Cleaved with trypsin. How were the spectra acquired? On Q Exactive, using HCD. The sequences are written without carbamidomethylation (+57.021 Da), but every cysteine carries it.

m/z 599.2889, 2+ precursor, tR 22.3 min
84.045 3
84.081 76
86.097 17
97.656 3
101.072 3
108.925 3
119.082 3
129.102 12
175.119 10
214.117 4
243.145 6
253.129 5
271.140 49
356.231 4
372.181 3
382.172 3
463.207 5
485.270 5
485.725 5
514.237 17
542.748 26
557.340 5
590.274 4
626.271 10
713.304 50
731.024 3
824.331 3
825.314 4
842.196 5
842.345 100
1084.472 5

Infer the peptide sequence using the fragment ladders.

The precursor sits at m/z 599.2889 with charge 2+, so the neutral mass is 1196.563 Da.

Series: y; read from: C-terminus; start: water plus a proton (19.018):
y1 175.119: +156.101 = R
y3 463.207: +288.088 = a mass that would fit C(+57.02) + Q
y4 626.271: +163.064 = Y
y5 713.304: +87.033 = S
y6 842.345: +129.041 = E
y 1084.472: +242.127 = a mass that would fit E + L/I, or K + N
The gap from the last y ion to the whole peptide (MH+) is 113.10, which corresponds to L/I

b series read N-terminus first; origin at a proton (1.007):
b 356.231: +355.224 = a gap (residues unknown)
b 485.270: +129.039 = E

The steps fix L(242.127 Da)ESY(288.088 Da)R, where a mass stands for residues that they leave open. Each L may be isoleucine.

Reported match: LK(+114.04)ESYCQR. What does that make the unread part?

242.127: K(+114.04), 242.138 by calculation
288.088: C(+57.02)Q, 288.089 by calculation
Peptide mass: 1196.561 Da (calculated).

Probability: 0.99
Peak labels: 84.045: E-H2O immonium, 86.097: L/I immonium, 101.072: Q immonium, 175.119: y(1), 356.231: b(2), 463.207: y(3), 485.270: b(3), 542.748: y(7)(2+), 626.271: y(4), 713.304: y(5), 824.331: y(6)-H2O, 825.314: y(6)-NH3, 842.345: y(6), 1084.472: y(7)